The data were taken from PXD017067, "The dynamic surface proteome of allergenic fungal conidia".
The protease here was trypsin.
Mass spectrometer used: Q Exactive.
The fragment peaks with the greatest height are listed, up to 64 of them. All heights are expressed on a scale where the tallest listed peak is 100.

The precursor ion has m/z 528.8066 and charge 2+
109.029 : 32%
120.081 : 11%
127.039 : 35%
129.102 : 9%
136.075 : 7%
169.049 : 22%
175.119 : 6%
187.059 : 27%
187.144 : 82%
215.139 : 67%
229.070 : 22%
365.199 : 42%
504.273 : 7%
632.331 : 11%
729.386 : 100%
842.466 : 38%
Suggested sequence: TILPQESIR (confidence 0.99)
Calculated mass: 1055.5975 Da
Cleavages seen: 5 of 8
Protein match: adenosine deaminase (AFUA_3G15090, Q4WZ26)
Order taken from the database: T1-I2, E6-I8
Ion assignments: y1 +R = 175.119, y4 +ESI = 504.273, y5 +Q = 632.331, y6 +P = 729.386, y6^2+ = 365.199, y7 +L = 842.466, b2 +TI = 215.139, a2 = 187.144